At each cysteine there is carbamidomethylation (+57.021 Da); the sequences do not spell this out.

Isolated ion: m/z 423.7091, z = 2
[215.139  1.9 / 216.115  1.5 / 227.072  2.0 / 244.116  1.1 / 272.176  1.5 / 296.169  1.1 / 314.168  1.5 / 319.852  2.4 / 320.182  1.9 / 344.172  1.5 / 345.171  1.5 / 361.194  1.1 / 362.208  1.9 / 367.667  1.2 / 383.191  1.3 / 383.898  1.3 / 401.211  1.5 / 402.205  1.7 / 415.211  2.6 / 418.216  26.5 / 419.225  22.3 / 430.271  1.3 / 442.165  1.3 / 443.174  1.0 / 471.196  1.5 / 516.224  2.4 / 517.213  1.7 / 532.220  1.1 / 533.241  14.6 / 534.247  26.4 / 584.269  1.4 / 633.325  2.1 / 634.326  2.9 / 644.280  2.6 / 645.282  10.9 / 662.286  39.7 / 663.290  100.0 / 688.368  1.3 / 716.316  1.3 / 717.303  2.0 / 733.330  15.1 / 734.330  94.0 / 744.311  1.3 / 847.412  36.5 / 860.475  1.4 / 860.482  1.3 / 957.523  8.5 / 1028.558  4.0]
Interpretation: LAEDGWR
Estimated probability: 99%
PTMs: none
Mass error: +0.6 ppm
Bond coverage: 5 of 6
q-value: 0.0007
From protein: Alpha-galactosidase (LOC110529695, A0A060X3E5)
Location: 63-69
Observed mass: 845.404 Da
Assigned peaks:
[215.139  1.9 n/a / 216.115  1.5 n/a / 227.072  2.0 n/a / 244.116  1.1 n/a / 272.176  1.5 n/a / 296.169  1.1 n/a / 314.168  1.5 b3 / 319.852  2.4 n/a / 320.182  1.9 n/a / 344.172  1.5 y2-NH3 / 345.171  1.5 n/a / 361.194  1.1 y2 / 362.208  1.9 n/a / 367.667  1.2 n/a / 383.191  1.3 n/a / 383.898  1.3 n/a / 401.211  1.5 n/a / 402.205  1.7 n/a / 415.211  2.6 n/a / 418.216  26.5 y3 / 419.225  22.3 n/a / 430.271  1.3 n/a / 442.165  1.3 n/a / 443.174  1.0 n/a / 471.196  1.5 n/a / 516.224  2.4 n/a / 517.213  1.7 n/a / 532.220  1.1 n/a / 533.241  14.6 y4 / 534.247  26.4 n/a / 584.269  1.4 n/a / 633.325  2.1 n/a / 634.326  2.9 n/a / 644.280  2.6 y5-H2O / 645.282  10.9 n/a / 662.286  39.7 y5 / 663.290  100.0 n/a / 688.368  1.3 n/a / 716.316  1.3 n/a / 717.303  2.0 n/a / 733.330  15.1 y6 / 734.330  94.0 n/a / 744.311  1.3 n/a / 847.412  36.5 n/a / 860.475  1.4 n/a / 860.482  1.3 n/a / 957.523  8.5 n/a / 1028.558  4.0 n/a]

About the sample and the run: Organism(s): Oncorhynchus mykiss. Rainbow trout were bath-exposed to Yersinia ruckeri biotype 1 (CSF007-82) or biotype 2 (A7959-11), or mock-exposed to sterile broth, and the posterior intestinal mucosa was sampled to profile proteome changes. Pools of three fish form three biological replicates per group; these runs are the information-dependent acquisition runs at 3 days post exposure. Experimental condition: material: posterior intestinal mucosa; treatment: Yersinia ruckeri biotype 2 (A7959-11) bath exposure; time: 3 days post exposure; extract: FASP tryptic digest. Proteolysis was carried out with trypsin. The measurements were made on TripleTOF 5600.